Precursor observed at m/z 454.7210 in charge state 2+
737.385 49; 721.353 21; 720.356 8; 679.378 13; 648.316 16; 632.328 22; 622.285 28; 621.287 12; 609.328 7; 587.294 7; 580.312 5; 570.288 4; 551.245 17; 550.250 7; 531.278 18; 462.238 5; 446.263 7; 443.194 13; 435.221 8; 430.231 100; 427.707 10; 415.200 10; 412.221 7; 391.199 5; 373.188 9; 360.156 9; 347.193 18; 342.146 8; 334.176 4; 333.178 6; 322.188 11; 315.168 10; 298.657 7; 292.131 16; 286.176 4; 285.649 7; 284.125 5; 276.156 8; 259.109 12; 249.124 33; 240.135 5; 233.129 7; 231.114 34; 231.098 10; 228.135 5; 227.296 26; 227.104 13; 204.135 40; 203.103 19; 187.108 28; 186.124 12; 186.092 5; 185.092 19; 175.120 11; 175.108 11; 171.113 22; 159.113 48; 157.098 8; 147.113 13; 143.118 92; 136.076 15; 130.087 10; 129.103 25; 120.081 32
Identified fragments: y4+ at 430.23; y2+ at 204.14; a2+ at 249.12; imm. F at 120.08; y2-NH3+ at 187.11; y1-H2O+ at 129.10; y6+ at 632.33; y5+ at 531.28; y1+ at 147.11; b2-H2O+ at 259.11; y2-H2O+ at 186.12; y3-H2O+ at 315.17; y1-NH3+ at 130.09; b3-H2O+ at 360.16; y4-H2O+ at 412.22; y3+ at 333.18; internal PEG at 284.13
Sequence: EFTTPEGK
Conf.: 0.99
Modified residues: none
Theoretical neutral mass: 907.4287 Da
Error: -1.4 ppm
Explained intensity: 35%
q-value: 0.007

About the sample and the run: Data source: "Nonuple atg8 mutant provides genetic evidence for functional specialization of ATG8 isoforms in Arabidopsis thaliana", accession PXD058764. Taxon: Arabidopsis thaliana. Seedlings in ½ MS or nitrogen-free ½ MS overnight, 50 µM biotin 1 h; streptavidin pull-down, on-bead trypsin digestion; nanoLC C18 120 min gradient, Orbitrap Exploris 480 DDA with FAIMS (CV −45/−60/−75 V). Sample details: strain: Col-0; material: seedlings, 7-day-old; extract: streptavidin pull-down of biotinylated proteins, on-bead trypsin digest. Protease for the digest: trypsin. Instrument and fragmentation method: Orbitrap Exploris 480, HCD.